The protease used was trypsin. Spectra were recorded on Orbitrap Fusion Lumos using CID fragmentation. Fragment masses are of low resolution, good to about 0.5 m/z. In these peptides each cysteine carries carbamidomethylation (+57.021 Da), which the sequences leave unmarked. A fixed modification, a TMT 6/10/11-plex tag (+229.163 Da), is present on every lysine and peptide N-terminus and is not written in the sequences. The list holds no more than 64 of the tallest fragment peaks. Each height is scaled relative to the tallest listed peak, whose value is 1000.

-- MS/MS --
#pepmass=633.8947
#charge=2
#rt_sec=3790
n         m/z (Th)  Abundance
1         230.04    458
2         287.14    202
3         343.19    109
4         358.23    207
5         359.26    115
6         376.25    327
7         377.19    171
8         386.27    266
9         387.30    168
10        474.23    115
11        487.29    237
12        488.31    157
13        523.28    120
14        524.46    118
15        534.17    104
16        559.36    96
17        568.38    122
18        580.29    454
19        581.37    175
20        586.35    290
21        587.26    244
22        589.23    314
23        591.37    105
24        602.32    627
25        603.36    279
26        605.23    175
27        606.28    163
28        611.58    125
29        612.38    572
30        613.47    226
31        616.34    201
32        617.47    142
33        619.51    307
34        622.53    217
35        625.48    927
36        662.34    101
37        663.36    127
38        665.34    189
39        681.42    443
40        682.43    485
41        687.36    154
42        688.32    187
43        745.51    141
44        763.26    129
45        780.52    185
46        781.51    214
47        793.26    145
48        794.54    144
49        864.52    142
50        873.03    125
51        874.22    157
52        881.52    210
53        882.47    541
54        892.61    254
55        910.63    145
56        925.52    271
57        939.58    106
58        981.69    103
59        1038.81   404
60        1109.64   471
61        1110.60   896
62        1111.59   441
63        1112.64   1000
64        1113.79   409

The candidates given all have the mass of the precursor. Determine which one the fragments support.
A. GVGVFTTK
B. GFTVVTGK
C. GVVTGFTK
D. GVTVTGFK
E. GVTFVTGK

Answer: D
b and y ions matched to peaks: 4 for A, 3 for B, 6 for C, 11 for D and 7 for E.

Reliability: confident
Annotated peaks:
- 287.14: b_1
- 358.23: a_2 or y_1-18
- 376.25: y_1
- 386.27: b_2
- 487.29: b_3
- 523.28: y_2
- 568.38: b_4-18
- 580.29: y_3
- 581.37: y_3 iso1
- 586.35: b_4
- 663.36: y_4-18
- 681.42: y_4
- 687.36: b_5
- 780.52: y_5
- 864.52: y_6-17
- 881.52: y_6